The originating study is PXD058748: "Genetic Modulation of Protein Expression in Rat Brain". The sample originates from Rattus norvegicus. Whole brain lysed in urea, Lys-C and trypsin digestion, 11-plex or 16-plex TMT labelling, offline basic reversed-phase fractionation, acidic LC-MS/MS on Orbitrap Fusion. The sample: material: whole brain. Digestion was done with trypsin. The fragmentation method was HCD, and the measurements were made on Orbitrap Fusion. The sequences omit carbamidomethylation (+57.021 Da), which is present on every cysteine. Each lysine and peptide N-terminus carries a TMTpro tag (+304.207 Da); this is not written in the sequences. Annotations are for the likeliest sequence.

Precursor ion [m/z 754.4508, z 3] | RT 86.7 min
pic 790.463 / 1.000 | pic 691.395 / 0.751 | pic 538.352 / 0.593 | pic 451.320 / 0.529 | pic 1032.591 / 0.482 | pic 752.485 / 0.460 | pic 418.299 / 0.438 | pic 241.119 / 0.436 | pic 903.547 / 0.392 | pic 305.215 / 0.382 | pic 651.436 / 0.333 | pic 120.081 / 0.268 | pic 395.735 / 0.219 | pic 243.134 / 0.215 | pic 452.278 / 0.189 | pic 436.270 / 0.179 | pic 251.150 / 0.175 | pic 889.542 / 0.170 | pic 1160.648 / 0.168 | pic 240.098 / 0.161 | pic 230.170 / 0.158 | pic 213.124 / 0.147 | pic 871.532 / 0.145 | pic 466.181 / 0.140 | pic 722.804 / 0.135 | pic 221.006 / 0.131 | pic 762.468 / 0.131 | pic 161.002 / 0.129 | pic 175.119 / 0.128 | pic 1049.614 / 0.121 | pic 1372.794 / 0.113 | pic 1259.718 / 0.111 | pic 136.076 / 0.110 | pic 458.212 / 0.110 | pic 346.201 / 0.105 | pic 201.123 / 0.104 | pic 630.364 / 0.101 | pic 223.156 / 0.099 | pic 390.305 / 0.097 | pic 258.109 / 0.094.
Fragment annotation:
451.320: y1
538.352: y2
651.436: y3
752.485: y4
889.542: y5
418.299: b1
691.395: b4
790.463: b5
903.547: b6
1032.591: b7
1160.648: b8
1259.718: b9
1372.794: b10
871.532: y5-H2O
436.270: y5-H2O++
390.305: a1
762.468: a5
201.123: int. LS
223.156: int. LH-CO
240.098: int. EQ-H2O
243.134: int. LE
251.150: int. LH
258.109: int. EQ
305.215: intact tag
ID: LGSEVLEQVLHTLSK, high, 99%
Modified residues: only the fixed ones
Chemical formula: C89[13C]14H175N21[15N]4O30
Matched intensity: 74%
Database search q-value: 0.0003
Precursor neutral mass: 2260.331 Da
Residues the ladder does not order: G2-E4